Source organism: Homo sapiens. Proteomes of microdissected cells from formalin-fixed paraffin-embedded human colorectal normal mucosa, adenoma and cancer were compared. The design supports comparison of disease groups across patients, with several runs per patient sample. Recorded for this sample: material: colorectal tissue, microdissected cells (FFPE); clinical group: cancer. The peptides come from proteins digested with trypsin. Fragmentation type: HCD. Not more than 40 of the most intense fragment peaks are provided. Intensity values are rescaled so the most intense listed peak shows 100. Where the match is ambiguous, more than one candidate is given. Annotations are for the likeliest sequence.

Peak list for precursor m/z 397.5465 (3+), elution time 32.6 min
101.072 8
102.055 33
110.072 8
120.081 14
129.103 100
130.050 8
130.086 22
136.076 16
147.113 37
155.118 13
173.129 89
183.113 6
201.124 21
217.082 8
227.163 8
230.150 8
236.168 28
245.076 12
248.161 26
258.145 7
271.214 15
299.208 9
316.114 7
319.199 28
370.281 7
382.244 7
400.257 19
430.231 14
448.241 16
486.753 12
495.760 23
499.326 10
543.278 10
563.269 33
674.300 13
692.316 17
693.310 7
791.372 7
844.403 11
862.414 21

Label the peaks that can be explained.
{"147.113": "y1", "248.161": "y2", "319.199": "y3", "448.241": "y4", "563.269": "y5", "692.316": "y6", "862.414": "y8", "495.760": "y9++", "201.124": "b2", "400.257": "b4", "499.326": "b5", "129.103": "y1-H2O", "130.086": "y1-NH3", "230.150": "y2-H2O", "430.231": "y4-H2O", "674.300": "y6-H2O", "844.403": "y8-H2O", "486.753": "y9-H2O++", "183.113": "b2-H2O", "382.244": "b4-H2O", "173.129": "a2", "217.082": "internal ED-CO", "245.076": "internal ED", "299.208": "internal VKA", "316.114": "internal DEA", "102.055": "Imm-E"}

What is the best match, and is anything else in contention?
TVKAVEDEATK - probable

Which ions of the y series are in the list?
y1, y2, y3, y4, y5, y6, y8 and y9.

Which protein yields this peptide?
Talin-1 (TLN1, Q9Y490), residues 2131 to 2141.